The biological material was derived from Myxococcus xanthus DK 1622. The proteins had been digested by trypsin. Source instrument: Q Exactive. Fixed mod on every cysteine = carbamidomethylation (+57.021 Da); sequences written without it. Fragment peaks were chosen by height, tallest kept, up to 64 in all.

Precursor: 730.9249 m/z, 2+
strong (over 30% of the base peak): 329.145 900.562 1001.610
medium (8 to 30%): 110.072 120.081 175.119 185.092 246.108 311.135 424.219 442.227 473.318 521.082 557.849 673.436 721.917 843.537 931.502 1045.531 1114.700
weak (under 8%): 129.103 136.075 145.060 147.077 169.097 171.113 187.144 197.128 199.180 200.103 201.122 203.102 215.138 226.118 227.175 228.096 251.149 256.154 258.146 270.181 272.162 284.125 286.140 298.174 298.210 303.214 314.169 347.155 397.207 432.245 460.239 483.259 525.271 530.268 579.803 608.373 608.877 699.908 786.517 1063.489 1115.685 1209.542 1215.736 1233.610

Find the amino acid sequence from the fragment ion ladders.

In neutral form, the 2+ precursor at m/z 730.9249 has a mass of 1459.835 Da.

From the C-terminus, the y series, with water plus one proton (19.018) as its origin:
y1 175.119: +156.101 = R
y2 303.214: +128.095 = K
y4 473.318: +170.104 = a gap that may be A + V, or G + L/I (this step gives no order)
y6 673.436: +200.118 = a gap that may be L/I + S, or T + V (this step gives no order)
y7 786.517: +113.081 = L/I
y8 843.537: +57.020 = G
y9 900.562: +57.025 = G
y10 1001.610: +101.048 = T
y11 1114.700: +113.090 = L/I
y12 1215.736: +101.036 = T
How far from the last y ion to MH+? 245.11 = an open gap

In the b series, reading runs from the N-terminus and begins at a proton (1.007):
b2 145.060: +144.053 = a gap that may be G + S (this step gives no order)
b3 246.108: +101.048 = T
b4 347.155: +101.047 = T
b5 460.239: +113.084 = L/I

The steps fix <144.053>TTLTGGL<200.118><170.104>KR, where a mass stands for residues that they leave open. Read L as L or I.

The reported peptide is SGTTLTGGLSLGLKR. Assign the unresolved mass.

144.053: SG, 144.053 by calculation
200.118: SL, 200.116 by calculation
170.104: GL, 170.106 by calculation
Peptide mass: 1459.836 Da (calculated).

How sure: almost certain, 99%
Annotation: 145.060 = b2 | 171.113 = internal GL | 175.119 = y1 | 185.092 = internal TT-H2O | 187.144 = internal TL-CO | 197.128 = internal TL-H2O | 201.122 = internal LS | 203.102 = internal TT | 215.138 = internal TL | 228.096 = b3-H2O | 246.108 = b3 | 258.146 = internal GLS | 272.162 = internal LTG | 303.214 = y2 | 329.145 = b4-H2O | 347.155 = b4 | 432.245 = a5 | 442.227 = b5-H2O | 460.239 = b5 | 473.318 = y4 | 557.849 = y11(2+) | 608.373 = y12(2+) | 608.877 = y12(2+) iso1 | 673.436 = y6 | 721.917 = prec-H2O(2+) | 786.517 = y7 | 843.537 = y8 | 900.562 = y9 | 1001.610 = y10 | 1114.700 = y11 | 1215.736 = y12